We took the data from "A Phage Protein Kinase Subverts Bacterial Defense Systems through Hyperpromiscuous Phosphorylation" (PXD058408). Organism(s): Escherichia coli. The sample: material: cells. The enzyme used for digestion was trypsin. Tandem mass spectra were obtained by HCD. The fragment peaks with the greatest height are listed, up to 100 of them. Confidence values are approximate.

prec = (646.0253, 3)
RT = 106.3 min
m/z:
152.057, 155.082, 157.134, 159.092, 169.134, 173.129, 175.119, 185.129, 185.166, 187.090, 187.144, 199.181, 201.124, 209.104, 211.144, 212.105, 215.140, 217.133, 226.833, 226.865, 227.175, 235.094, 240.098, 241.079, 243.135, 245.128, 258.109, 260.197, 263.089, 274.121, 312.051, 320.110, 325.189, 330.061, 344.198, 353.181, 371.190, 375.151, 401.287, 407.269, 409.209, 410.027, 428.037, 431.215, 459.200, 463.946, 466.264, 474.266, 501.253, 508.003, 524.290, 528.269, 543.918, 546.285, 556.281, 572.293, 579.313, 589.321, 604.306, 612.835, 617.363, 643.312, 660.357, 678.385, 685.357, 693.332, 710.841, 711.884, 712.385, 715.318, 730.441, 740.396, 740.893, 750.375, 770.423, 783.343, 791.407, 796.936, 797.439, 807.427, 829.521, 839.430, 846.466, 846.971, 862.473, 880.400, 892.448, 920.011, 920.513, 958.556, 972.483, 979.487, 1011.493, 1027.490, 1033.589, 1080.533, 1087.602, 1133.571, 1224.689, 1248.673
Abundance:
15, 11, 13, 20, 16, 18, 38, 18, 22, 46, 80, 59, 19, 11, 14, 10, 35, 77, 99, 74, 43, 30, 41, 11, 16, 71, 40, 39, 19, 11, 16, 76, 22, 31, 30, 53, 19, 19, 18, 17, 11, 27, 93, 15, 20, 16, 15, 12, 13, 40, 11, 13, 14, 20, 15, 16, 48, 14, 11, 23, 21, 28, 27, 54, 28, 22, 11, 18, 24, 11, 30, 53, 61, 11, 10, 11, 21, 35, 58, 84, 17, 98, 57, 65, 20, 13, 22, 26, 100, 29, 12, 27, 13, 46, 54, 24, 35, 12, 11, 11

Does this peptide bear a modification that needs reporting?
No reportable modification.

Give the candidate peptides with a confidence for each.
1. PFVLGPTHEEVITDLIR (confidence 0.99)

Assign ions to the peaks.
| m/z | ion |
|---|---|
| 217.133 | a2 |
| 245.128 | b2 |
| 846.971 | y15²⁺ M+1 |
| 740.893 | y13²⁺ M+1 |
| 797.439 | y14²⁺ M+1 |
| 846.466 | y15²⁺ |
| 740.396 | y13²⁺ |
| 175.119 | y1 |
| 796.936 | y14²⁺ |
| 1087.602 | y9 |
| 730.441 | y6 |
| 344.198 | b3 |
| 958.556 | y8 |
| 660.357 | b12²⁺ |
| 920.011 | y16²⁺ |
| 712.385 | y12²⁺ M+1 |
| 612.835 | y10²⁺ |
| 617.363 | y5 |
| 401.287 | y3 |
| 711.884 | y12²⁺ |
| 829.521 | y7 |

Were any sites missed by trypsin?
There are none.